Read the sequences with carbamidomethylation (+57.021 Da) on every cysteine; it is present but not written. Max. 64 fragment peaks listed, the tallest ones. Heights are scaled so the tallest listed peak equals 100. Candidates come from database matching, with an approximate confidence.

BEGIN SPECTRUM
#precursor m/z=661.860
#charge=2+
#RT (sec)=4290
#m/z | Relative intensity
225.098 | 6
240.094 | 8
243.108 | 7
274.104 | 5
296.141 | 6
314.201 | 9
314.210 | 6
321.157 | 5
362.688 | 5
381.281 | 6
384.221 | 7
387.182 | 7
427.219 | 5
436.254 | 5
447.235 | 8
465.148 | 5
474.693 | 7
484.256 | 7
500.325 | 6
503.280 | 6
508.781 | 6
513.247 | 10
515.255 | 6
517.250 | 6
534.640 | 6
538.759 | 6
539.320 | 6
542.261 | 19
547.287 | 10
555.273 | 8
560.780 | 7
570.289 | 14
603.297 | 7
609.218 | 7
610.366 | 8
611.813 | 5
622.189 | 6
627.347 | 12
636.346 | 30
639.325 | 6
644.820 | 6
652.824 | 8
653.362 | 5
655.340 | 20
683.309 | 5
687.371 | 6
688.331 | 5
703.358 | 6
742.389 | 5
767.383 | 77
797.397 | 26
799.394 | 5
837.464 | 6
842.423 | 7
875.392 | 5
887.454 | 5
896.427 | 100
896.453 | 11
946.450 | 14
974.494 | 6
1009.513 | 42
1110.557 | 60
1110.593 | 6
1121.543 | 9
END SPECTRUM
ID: VLTLEMYANLR
Posterior probability: 99%
Calculated monoisotopic mass: 1321.7064 Da | Matched intensity: 42% | Bond coverage: 5 of 10 | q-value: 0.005 | Stretches of unproven order: V1-L2, Y7-R11
Peak annotations: 896.427 y7+; 767.383 y6+; 1110.557 y9+; 1009.513 y8+; 636.346 y5+; 687.371 b6+; 314.210 b3+

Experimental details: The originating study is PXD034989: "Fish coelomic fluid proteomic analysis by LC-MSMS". Protease used: trypsin. The instrument in this experiment was timsTOF Pro.